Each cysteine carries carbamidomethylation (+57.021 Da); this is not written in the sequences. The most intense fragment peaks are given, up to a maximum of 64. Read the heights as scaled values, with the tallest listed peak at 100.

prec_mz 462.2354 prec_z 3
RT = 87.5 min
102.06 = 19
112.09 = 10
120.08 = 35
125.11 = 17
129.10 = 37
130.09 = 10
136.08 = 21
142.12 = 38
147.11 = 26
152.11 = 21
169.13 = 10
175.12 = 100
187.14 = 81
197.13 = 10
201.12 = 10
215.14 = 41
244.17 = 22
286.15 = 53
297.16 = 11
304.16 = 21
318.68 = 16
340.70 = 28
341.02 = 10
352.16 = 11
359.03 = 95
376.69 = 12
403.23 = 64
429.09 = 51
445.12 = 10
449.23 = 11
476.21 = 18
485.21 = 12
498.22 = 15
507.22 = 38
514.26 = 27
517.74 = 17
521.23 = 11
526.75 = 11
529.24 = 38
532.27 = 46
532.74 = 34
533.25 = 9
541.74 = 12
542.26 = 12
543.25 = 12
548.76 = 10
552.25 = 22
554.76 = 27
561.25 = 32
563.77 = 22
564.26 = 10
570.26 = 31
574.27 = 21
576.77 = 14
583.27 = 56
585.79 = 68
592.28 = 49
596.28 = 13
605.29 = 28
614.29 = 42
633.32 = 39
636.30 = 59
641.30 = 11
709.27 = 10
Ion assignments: 102.06 -> imm. E, 112.09 -> imm. R-NH3, 175.12 -> y(1), 187.14 -> a(2), 197.13 -> b(2)-H2O, 215.14 -> b(2), 286.15 -> y(2)-H2O, 304.16 -> y(2), 403.23 -> y(3), 514.26 -> y(4)-H2O, 529.24 -> y(9)++, 532.27 -> y(4), 576.77 -> y(10)-H2O++, 585.79 -> y(10)++, 633.32 -> y(5), 636.30 -> y(11)++
Proposed peptides:
  LTISVTDTEVER, carrying a sodium ion in place of a proton (+21.982 Da) at an undetermined site	90%
Protein: Cytochrome b-c1 complex subunit 1, mitochondrial (COR1, P07256) | Residues: 354-365 | Species: Saccharomyces cerevisiae | Neutral mass: 1383.684 Da

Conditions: Sample source (organism): Saccharomyces cerevisiae. Sample details: material: mitochondria. enzyme=trypsin. Analysis was carried out on Orbitrap Exploris 480.